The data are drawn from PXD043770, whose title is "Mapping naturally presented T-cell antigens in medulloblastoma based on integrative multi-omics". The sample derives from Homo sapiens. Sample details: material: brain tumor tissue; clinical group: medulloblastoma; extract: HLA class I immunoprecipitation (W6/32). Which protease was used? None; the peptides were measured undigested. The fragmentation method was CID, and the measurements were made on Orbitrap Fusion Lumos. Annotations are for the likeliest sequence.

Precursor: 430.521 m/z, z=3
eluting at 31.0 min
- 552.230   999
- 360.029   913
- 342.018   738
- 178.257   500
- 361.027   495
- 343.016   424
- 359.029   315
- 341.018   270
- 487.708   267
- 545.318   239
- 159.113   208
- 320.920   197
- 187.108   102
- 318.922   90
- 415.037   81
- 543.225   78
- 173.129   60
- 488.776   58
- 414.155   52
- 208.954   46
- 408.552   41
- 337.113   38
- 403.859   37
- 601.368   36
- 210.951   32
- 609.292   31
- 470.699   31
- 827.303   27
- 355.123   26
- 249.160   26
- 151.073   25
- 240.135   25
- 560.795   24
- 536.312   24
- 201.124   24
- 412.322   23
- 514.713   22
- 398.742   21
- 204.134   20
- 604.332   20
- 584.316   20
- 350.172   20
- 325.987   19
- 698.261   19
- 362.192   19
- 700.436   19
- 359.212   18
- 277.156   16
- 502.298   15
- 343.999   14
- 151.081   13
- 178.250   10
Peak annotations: 187.108 b2 +VS; 350.172 b3 +Y; 159.113 a2
Plausible peptides:
1) VSYEM[Oxidation]YQWPA 0.60
Observed mass: 1288.541 Da